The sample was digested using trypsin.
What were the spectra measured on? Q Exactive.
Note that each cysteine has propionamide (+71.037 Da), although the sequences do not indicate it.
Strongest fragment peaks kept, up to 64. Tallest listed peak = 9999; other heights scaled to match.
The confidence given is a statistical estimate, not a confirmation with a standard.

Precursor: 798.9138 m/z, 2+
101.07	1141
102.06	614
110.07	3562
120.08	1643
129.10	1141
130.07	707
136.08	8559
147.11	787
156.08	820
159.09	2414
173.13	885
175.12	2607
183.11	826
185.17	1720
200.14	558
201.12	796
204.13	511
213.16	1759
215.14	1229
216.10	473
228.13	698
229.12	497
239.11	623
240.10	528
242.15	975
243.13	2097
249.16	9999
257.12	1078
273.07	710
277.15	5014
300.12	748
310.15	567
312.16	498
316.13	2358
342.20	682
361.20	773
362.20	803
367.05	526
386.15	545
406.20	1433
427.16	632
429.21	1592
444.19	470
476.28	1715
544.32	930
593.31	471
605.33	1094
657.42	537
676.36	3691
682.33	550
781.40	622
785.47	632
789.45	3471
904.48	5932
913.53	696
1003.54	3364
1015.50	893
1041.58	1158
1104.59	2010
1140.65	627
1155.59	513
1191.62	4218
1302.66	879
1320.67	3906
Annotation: 175.12 = y1+ +R, 476.28 = y4+ +STL, 605.33 = y5+ +E, 676.36 = y6+ +A, 789.45 = y7+ +I, 904.48 = y8+ +D, 1003.54 = y9+ +V, 1104.59 = y10+ +T, 1191.62 = y11+ +S, 1320.67 = y12+ +E, 277.15 = b2+ +YL, 406.20 = b3+ +E, 1302.66 = y12-H2O+, 249.16 = a2+, 173.13 = internal-TV-CO, 183.11 = internal-TV-H2O, 201.12 = internal-TV, 215.14 = internal-TL, 229.12 = internal-DI, 243.13 = internal-LE, 102.06 = imm E, 136.08 = imm Y
Sequence: YLESTVDIAESTLR
Chance of being right: 0.99
Mods: none
Matched intensity: 62%
Backbone bonds with an ion: 10 of 13
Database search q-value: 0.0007
Specificity: one end was not made by the enzyme